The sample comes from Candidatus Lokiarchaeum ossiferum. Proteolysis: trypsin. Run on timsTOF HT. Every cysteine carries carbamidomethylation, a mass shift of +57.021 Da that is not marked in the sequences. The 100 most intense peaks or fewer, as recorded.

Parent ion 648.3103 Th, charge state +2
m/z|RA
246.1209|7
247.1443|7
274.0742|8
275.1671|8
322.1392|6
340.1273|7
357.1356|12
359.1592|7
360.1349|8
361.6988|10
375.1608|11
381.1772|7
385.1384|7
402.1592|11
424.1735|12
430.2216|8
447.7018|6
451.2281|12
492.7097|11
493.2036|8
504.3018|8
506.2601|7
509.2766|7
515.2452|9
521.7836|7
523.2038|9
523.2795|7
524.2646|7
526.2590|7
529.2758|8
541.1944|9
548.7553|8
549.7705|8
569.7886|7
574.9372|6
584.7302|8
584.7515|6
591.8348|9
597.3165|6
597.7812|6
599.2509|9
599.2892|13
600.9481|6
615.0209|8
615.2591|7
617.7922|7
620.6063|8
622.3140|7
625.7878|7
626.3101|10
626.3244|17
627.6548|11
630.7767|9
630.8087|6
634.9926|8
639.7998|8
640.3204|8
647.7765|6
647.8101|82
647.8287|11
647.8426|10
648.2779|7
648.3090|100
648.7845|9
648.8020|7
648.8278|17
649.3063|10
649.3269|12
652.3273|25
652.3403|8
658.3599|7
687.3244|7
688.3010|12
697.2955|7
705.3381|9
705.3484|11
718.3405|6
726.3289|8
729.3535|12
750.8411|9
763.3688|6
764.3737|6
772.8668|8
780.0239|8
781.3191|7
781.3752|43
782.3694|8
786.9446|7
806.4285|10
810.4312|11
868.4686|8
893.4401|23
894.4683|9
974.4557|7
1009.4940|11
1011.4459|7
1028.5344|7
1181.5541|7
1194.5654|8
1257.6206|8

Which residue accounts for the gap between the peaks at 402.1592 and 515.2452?
Delta = 113.0860; match: leucine or isoleucine (L/I) (residue mass 113.0841).

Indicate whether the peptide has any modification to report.
No, there is none to report.

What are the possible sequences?
TGENIEETFQK [99%]

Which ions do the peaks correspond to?
y2	275.17
b4-NH3	385.14
b4	402.16
y4-NH3	506.26
b5	515.25
y4	523.28
y10++	597.78
parent-NH3++	639.80
parent++	648.31
y5	652.33
y6-H2O	763.37
y6-H2O M+1	764.37
y6	781.38
y7	894.47
y10	1194.57

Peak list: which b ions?
b4 and b5.

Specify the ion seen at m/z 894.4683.
The ion y7 accounts for m/z 894.4683: the last 7 residues (IEETFQK), charge 1+.